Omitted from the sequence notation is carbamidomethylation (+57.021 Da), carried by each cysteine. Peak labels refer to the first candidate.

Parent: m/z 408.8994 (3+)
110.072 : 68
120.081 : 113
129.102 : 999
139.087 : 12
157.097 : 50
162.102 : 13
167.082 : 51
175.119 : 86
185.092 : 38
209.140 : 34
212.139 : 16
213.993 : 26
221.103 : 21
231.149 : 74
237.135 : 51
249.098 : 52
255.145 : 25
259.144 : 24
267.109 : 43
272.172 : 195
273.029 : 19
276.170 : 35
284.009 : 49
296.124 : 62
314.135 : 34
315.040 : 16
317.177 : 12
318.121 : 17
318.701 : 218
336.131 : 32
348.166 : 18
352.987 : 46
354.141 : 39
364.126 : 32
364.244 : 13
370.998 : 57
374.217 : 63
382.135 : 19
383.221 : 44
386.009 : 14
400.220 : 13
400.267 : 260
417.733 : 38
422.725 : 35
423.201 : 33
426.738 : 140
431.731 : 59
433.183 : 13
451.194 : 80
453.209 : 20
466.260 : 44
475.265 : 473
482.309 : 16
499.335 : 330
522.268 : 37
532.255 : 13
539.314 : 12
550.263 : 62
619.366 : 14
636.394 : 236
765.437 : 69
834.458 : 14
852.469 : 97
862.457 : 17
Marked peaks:
ion	m/z
y1 +R	175.119
y2 +P	272.172
y3 +K	400.267
y4 +V	499.335
y5 +H	636.394
y5++	318.701
y6 +E	765.437
y6++	383.221
y7 +S	852.469
y7++	426.738
y8++ +P	475.265
y8+++	317.177
y9++ +K	539.314
b2 +FK	276.170
y2-NH3	255.145
y4-NH3	482.309
y5-NH3	619.366
y6-H2O++	374.217
y7-H2O	834.458
y7-H2O++	417.733
y8-H2O++	466.260
b2-NH3	259.144
int. PS-CO	157.097
int. PS-H2O	167.082
int. PS	185.092
int. HV-CO	209.140
int. HV	237.135
int. EH-H2O	249.098
int. EH	267.109
int. PSE-H2O	296.124
int. PSE	314.135
int. SEH-H2O	336.131
int. SEH	354.141
int. PSEH	451.194
int. SEHV	453.209
int. PSEHV	550.263
immonium H	110.072
immonium F	120.081
ID: FKPSEHVKPR
Match probability: 0.99
Mods: none
Chemical formula: C56H89N17O14
Calculated mass: 1223.6775 Da
Backbone bonds with an ion: 9 of 9
Species: Homo sapiens
Measured neutral mass: 1223.676 Da

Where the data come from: Species of origin: Homo sapiens. Peptides were fragmented with HCD.